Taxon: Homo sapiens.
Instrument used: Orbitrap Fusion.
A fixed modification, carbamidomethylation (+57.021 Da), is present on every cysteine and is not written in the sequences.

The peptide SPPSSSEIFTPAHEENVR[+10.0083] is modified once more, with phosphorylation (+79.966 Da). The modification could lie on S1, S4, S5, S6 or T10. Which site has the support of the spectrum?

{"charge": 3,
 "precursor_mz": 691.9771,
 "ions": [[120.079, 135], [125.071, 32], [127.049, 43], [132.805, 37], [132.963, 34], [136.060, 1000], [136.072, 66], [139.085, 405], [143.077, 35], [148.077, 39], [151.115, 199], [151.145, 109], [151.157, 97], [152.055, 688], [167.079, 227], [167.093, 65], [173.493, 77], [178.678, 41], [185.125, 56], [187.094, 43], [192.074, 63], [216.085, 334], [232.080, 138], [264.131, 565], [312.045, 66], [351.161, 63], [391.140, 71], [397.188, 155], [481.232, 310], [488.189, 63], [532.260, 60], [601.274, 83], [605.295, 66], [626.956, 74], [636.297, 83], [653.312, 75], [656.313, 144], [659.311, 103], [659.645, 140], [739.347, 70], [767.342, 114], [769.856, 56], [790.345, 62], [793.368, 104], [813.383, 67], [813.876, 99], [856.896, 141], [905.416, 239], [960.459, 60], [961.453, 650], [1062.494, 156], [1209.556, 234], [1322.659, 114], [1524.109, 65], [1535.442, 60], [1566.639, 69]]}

Site: S1. Peptide: S[+79.9663]PPSSSEIFTPAHEENVR[+10.0083]. With the modification on S1 there is a fit to y15^2 at 856.896 and y16^2 at 905.416; with it on S4 there is not. S1, not S5, is consistent with y14^2 at 813.383, y15^2 at 856.896 and y16^2 at 905.416. Modification at S1 explains y14^2 at 813.383, y15^2 at 856.896 and y16^2 at 905.416; modification at S6 does not.

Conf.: 0.99
Assignments:
| m/z | ion |
|---|---|
| 961.453 | y8 |
| 264.131 | b3-H3PO4 |
| 481.232 | y8^2 |
| 905.416 | y16^2 |
| 1209.556 | y10 |
| 167.079 | b2-H3PO4 |
| 1062.494 | y9 |
| 397.188 | y6^2 |
| 656.313 | y5 |
| 856.896 | y15^2 |
| 659.645 | prec-H3PO4^3 13C |
| 120.079 | immonium F |
| 1322.659 | y11 |
| 767.342 | b8-H3PO4 |
| 793.368 | y6 |
| 659.311 | prec-H3PO4^3 |
| 813.876 | y14^2 13C |
| 601.274 | int(PSSSEI) |
| 636.297 | y17^3 |
| 653.312 | y11-NH3^2 |
| 391.140 | int(SSSE) |
| 813.383 | y14^2 |
| 605.295 | y10^2 |
| 351.161 | b4-H3PO4 |
| 488.189 | int(PSSSE) |
| 769.856 | y13^2 |
| 185.125 | y1 |